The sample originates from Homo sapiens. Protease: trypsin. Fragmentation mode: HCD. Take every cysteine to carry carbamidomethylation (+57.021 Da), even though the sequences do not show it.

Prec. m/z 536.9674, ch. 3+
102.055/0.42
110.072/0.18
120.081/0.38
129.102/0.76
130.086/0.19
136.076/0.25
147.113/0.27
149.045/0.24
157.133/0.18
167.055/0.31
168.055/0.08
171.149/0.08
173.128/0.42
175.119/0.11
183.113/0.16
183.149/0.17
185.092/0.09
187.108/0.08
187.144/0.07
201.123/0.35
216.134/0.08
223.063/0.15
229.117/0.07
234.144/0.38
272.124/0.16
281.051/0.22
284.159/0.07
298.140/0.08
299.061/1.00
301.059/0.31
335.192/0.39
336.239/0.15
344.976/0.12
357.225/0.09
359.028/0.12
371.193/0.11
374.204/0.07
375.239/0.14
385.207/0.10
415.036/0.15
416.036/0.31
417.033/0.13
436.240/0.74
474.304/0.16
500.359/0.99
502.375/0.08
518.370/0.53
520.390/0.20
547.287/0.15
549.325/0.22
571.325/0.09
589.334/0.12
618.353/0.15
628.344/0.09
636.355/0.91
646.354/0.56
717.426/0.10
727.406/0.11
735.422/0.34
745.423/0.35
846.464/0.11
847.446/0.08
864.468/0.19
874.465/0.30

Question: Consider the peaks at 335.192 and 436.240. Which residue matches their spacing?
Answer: A difference of 101.048 is observed; it matches threonine (T), residue mass 101.048.

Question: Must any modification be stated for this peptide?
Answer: No, none.

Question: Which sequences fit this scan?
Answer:
#1 KFVVDGVEVSITTSK [confident]

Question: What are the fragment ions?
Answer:
mz,ion
636.355,y6
129.102,y1-H2O
436.240,y4
646.354,b6
102.055,imm(E)
173.128,SI-CO internal
335.192,y3
234.144,y2
120.081,imm(F)
201.123,SI internal
745.423,b7
735.422,y7
874.465,b8
147.113,y1
549.325,y5
130.086,y1-NH3
864.468,y8
183.113,SI-H2O internal
272.124,VDG internal
474.304,b4
375.239,b3
589.334,b5
727.406,b7-H2O
371.193,VVDG internal
717.426,a7
385.207,GVEV internal
357.225,b3-H2O
571.325,b5-H2O
628.344,b6-H2O
216.134,y2-H2O
187.108,VS internal
847.446,y8-NH3
229.117,VE internal

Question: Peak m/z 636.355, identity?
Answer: Identity of m/z 636.355: y6 - the last 6 residues (SITTSK), charge 1+.

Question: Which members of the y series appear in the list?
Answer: y1, y2, y3, y4, y5, y6, y7 and y8.

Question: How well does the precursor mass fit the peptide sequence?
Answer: With a calculated m/z of 536.9663, the error comes to +2.1 ppm.

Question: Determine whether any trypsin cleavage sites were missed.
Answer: Yes, 1; the enzyme did not cut after K1.